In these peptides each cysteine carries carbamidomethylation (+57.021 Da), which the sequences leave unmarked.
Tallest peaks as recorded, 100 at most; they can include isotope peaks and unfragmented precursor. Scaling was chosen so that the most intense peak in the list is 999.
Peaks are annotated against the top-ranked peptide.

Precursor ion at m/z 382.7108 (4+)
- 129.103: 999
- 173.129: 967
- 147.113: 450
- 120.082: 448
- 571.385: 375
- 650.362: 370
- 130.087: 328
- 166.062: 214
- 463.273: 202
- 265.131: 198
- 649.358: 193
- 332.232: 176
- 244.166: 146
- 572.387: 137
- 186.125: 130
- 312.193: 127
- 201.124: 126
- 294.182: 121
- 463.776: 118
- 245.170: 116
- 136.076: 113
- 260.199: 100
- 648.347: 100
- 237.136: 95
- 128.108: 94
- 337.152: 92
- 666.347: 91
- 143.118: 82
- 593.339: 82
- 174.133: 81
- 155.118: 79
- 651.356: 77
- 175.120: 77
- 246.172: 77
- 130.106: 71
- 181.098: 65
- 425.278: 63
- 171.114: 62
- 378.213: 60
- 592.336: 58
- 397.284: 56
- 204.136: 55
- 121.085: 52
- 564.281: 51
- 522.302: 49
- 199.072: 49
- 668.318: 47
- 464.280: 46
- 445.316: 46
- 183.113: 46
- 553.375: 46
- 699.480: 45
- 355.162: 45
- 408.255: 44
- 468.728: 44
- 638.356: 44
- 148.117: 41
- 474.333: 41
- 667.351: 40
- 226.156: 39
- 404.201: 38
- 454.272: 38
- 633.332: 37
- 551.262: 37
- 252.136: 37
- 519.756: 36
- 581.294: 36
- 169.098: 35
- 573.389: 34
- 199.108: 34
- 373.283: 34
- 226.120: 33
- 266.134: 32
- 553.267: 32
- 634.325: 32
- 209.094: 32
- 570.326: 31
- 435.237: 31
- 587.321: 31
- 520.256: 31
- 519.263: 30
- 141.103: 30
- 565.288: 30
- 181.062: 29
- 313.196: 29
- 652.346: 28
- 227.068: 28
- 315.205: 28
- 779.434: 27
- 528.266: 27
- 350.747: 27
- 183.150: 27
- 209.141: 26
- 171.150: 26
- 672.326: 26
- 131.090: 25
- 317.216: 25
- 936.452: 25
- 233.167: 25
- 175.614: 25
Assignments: 147.113 (y1 +K) | 332.232 (y3 +GK) | 445.316 (y4 +I) | 166.062 (b1 +[+27.9949]-H) | 265.131 (b2 +V) | 378.213 (b3 +I) | 435.237 (b4 +G) | 564.281 (b5 +E) | 404.201 (b7^2 +KD) | 936.452 (b8 +E) | 468.728 (b8^2) | 129.103 (y1-H2O) | 130.087 (y1-NH3) | 315.205 (y3-NH3) | 237.136 (a2) | 120.082 (Imm-F) | 121.085 (Imm-F M+1) | 130.106 (y1-H2O M+1) | 131.090 (y1-NH3 M+1) | 148.117 (y1 M+1) | 266.134 (b2 M+1) | 565.288 (b5 M+1)
Peptide call: [+27.9949]-HVIGEKDEFIGKK - probable
Modifications: formylation on the N-terminus; Chemical formula: C69H110N18O21; Monoisotopic mass: 1526.8093 Da; Explained intensity: 36%; Backbone bonds with an ion: 10 of 12; Measured neutral mass: 1526.814 Da; Order not shown by the fragments: K6-D7, G11-K12

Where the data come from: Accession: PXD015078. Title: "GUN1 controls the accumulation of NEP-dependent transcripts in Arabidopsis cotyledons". The analysed material came from Arabidopsis thaliana. Recorded for this sample: strain: Col-0; genotype: wild type; material: seedlings (cotyledons); treatment: none (no lincomycin); time: 6 days after sowing; extract: soluble protein fraction. enzyme=trypsin. Measurements were performed with Q Exactive as the instrument.